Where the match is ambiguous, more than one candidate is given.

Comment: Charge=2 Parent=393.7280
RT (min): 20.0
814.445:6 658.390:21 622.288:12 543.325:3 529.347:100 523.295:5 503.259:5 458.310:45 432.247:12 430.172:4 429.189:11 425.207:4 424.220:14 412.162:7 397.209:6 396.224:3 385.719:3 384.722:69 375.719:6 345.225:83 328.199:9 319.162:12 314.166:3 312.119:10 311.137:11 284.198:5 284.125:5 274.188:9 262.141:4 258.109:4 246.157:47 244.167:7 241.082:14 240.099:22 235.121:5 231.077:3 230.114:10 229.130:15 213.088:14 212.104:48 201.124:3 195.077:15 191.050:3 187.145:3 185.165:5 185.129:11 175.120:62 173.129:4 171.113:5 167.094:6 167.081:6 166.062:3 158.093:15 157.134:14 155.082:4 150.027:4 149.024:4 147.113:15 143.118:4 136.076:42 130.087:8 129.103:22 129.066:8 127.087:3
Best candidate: QEALVAR
Match probability: 0.99
Next best: none close
PTMs: none; Elemental formula: C33H59N11O11; Calculated monoisotopic mass: 785.4396 Da; Intensity explained: 63%; Protein match: Spectrin alpha chain, non-erythrocytic 1 (SPTAN1, Q13813); Residues: 759-765; Protein's organism: Homo sapiens; Measured neutral mass: 785.441 Da
Explained peaks:
- y5, 529.347
- y3, 345.225
- prec-H2O++, 384.722
- y1, 175.120
- y2, 246.157
- y4, 458.310
- b2-H2O, 240.099
- y6, 658.390
- y1-NH3, 158.093
- y2-NH3, 229.130
- b2-NH3, 241.082
- AL-CO internal, 157.134
- b4-H2O, 424.220
- b3-H2O, 311.137
- AL internal, 185.129
- a2, 230.114
- b3-NH3, 312.119
- y3-NH3, 328.199
- VA internal, 171.113
- ALV internal, 284.198
- b4-NH3, 425.207
- b2, 258.109
- VA-CO internal, 143.118

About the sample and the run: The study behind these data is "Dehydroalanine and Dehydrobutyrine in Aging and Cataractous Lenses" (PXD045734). Sample origin: Homo sapiens. Sample conditions: material: lens fiber cells; extract: urea-insoluble fraction. Proteins were proteolysed with trypsin. The mass spectrometer used was Q Exactive, with HCD as the fragmentation method.